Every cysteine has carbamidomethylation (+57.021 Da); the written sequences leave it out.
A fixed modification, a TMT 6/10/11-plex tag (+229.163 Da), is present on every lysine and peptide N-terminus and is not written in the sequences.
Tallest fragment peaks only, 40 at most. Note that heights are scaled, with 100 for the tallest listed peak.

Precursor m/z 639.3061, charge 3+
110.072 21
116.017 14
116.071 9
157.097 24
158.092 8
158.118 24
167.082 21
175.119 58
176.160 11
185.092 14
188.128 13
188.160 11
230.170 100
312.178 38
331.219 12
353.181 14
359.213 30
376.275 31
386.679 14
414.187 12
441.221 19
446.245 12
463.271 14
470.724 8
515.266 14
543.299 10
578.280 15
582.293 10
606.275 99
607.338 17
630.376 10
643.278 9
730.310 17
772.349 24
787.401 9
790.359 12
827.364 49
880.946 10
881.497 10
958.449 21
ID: ESCPSVSIPSSDEHR
Confidence in the match: 99%
Chemical formula: C75[13C]4H127N22[15N]O30S
Explained intensity: 72%
Precursor neutral mass: 1914.896 Da
Stretches of unproven order: P4-S5, V6-S7, S11-D12
Labelled peaks:
mz,ion
110.072,imm. H
157.097,internal-PS-CO
158.092,y1-NH3
167.082,internal-PS-H2O
175.119,y1
185.092,internal-PS
230.170,tag ion
312.178,y2
331.219,a1
359.213,b1
414.187,y7++
441.221,y3
446.245,b2
470.724,y8++
578.280,a3
606.275,b3
643.278,y5
730.310,y6
772.349,b5-H2O
790.359,b5
827.364,y7
958.449,b7-H2O

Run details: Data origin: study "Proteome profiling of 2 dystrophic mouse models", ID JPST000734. Taxonomy: Mus musculus. Conditions of this sample: strain: C57BL/6 background; material: tibialis anterior muscle; health: mixed: healthy and Duchenne muscular dystrophy models; multiplexed genotypes: wild type, mdx, mdx52 (3 mice each); fraction: IEF fraction 50. The protease here was trypsin. Measured on Q Exactive (HCD).